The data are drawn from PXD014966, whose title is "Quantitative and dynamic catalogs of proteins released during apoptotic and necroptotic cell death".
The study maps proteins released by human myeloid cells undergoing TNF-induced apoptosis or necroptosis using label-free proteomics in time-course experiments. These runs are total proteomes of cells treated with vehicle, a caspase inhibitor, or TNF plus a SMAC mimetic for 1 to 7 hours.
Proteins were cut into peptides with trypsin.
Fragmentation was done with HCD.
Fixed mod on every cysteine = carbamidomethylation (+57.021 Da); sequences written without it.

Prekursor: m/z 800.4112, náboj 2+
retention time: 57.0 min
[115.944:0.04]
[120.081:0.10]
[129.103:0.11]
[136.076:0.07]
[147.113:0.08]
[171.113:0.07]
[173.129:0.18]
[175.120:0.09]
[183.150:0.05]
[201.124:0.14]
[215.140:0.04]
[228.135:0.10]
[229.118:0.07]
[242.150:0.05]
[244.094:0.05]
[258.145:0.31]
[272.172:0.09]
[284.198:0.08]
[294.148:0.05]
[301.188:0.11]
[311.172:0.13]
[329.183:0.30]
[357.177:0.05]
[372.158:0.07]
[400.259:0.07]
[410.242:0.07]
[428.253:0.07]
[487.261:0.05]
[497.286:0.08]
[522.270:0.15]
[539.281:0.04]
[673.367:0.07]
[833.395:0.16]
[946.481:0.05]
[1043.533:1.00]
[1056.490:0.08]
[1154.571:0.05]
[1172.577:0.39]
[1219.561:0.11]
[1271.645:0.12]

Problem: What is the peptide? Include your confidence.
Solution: SLGAVEPICSVNTPR
P(correct): 99%
Alternatives: nothing close

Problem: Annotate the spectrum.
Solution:
175.120	y1
272.172	y2
487.261	y4
673.367	y6
833.395	y7
946.481	y8
1043.533	y9
522.270	y9++
1172.577	y10
1271.645	y11
201.124	b2
258.145	b3
329.183	b4
428.253	b5
1154.571	y10-H2O
311.172	b4-H2O
410.242	b5-H2O
539.281	b6-H2O
173.129	a2
301.188	a4
400.259	a5
228.135	int. GAV
229.118	int. VE
242.150	int. LGA
357.177	int. GAVE
Likely co-fragmented peptide: VALVYGQMNEPPGAR, 2+, precursor 801.41. Ions: b2 171.113, b3 284.198, y5 497.286, y10 1056.490, y11 1219.561